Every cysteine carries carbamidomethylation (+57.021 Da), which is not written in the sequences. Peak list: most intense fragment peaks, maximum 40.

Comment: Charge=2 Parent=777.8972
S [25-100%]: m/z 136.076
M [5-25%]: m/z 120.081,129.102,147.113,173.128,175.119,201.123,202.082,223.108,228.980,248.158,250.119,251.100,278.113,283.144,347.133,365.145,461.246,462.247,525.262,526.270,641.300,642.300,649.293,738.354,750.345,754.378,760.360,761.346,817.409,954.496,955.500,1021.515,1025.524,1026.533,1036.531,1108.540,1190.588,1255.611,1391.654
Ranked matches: {"TVVFSGFSAQAVADR": "90%"}
Modified residues: none | Molecular formula: C69H107N19O22 | Theoretical neutral mass: 1553.7838 Da | Precursor mass error: -2.5 ppm | Matched intensity: 20% | Bonds covered: 6 of 14 | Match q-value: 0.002 | Peptide ends: one end was not made by the enzyme | Order taken from the database: T1-V2, G6-F7, S8-D14
Fragment annotation: 120.08: immonium F, 173.13: a2, 175.12: y1, 201.12: b2, 817.41: y8, 1021.52: y10, 1108.54: y11, 1255.61: y12

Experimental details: Sample details: organism: Metallosphaera javensis and Candidatus Micrarchaeota ARM-1; material: whole cells; treatment: co-culture with symbiont ARM-1. Digestion was done with trypsin. These are HCD spectra acquired on Orbitrap Exploris 480.